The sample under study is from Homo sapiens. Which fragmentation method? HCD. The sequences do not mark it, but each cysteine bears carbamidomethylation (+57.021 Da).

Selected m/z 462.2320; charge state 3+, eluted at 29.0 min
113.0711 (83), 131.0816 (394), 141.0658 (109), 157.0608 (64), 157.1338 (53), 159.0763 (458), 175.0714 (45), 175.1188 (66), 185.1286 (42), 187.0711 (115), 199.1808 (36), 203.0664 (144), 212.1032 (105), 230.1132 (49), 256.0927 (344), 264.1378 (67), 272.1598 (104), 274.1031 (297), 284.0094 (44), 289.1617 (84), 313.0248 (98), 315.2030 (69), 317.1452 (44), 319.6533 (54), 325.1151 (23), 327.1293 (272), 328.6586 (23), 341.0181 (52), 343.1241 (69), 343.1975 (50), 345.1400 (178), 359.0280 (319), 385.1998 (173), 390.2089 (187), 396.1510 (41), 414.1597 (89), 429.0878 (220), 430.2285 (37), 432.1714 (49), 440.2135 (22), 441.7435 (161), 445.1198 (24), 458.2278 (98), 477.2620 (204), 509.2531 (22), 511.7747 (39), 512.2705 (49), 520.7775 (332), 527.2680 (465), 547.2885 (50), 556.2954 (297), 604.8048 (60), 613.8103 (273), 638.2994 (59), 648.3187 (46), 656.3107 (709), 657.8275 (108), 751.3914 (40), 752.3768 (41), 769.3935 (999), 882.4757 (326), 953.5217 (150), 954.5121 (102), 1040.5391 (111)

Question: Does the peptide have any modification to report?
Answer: No modifications to list.

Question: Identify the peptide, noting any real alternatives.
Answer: {"ASDASAIIEHTNR": "99%"}

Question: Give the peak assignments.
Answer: 175.1188 -> y1 +R, 289.1617 -> y2 +N, 390.2089 -> y3 +T, 527.2680 -> y4 +H, 264.1378 -> y4²⁺, 656.3107 -> y5 +E, 328.6586 -> y5²⁺, 769.3935 -> y6 +I, 385.1998 -> y6²⁺, 882.4757 -> y7 +I, 441.7435 -> y7²⁺, 953.5217 -> y8 +A, 477.2620 -> y8²⁺, 1040.5391 -> y9 +S, 520.7775 -> y9²⁺, 556.2954 -> y10²⁺ +A, 613.8103 -> y11²⁺ +D, 159.0763 -> b2 +AS, 274.1031 -> b3 +D, 345.1400 -> b4 +A, 432.1714 -> b5 +S, 509.2531 -> y4-H2O, 638.2994 -> y5-H2O, 319.6533 -> y5-H2O²⁺, 751.3914 -> y6-H2O, 511.7747 -> y9-H2O²⁺, 547.2885 -> y10-H2O²⁺, 604.8048 -> y11-H2O²⁺, 648.3187 -> y12-H2O²⁺, 141.0658 -> b2-H2O, 256.0927 -> b3-H2O, 327.1293 -> b4-H2O, 414.1597 -> b5-H2O, 131.0816 -> a2, 317.1452 -> a4, 157.1338 -> internal AI-CO, 175.0714 -> internal SD-CO, 185.1286 -> internal AI, 187.0711 -> internal DA, 203.0664 -> internal SD, 212.1032 -> internal ASA-H2O, 230.1132 -> internal ASA, 272.1598 -> internal SAI, 343.1975 -> internal ASAI

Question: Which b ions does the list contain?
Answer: b2, b3, b4 and b5.

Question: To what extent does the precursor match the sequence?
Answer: The m/z calculates to 462.2320, so the error is -0.1 ppm.

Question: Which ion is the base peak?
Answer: What appears at m/z 769.3935 is y6, namely the last 6 residues (IEHTNR), charge 1+.

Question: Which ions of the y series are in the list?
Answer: y1, y2, y3, y4, y5, y6, y7, y8, y9, y10 and y11.